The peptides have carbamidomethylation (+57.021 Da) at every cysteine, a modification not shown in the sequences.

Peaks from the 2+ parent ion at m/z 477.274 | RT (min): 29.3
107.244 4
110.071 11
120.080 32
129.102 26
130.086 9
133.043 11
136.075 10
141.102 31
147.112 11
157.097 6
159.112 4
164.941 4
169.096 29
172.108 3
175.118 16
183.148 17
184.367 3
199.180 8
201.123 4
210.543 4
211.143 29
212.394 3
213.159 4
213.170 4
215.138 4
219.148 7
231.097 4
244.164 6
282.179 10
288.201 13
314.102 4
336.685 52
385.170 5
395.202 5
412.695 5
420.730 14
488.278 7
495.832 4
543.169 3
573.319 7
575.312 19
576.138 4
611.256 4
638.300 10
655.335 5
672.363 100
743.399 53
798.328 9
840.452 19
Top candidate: LPAPSAELR
Probability correct: 99%
Elemental formula: C42H72N12O13
Bond coverage: 7 of 8
Source protein: Collagen alpha-1(XII) chain-like (LOC116300524, A0A6P8ICG7)
Residues: 297-305
Precursor neutral mass: 952.533 Da
Identified fragments:
- y(6), 672.363
- y(7), 743.399
- y(6)^2+, 336.685
- internal PA-28, 141.102
- internal PA, 169.096
- b(2), 211.143
- y(8), 840.452
- y(5), 575.312
- a(2), 183.148
- y(1), 175.118
- y(8)^2+, 420.730
- y(2), 288.201
- b(3), 282.179
- y(4), 488.278
- y(6)-17, 655.335
- internal PSAE, 385.170

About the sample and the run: The biological source of the sample is Actinia fragacea. Digestion: trypsin. Mass spectrometer used: Q Exactive HF.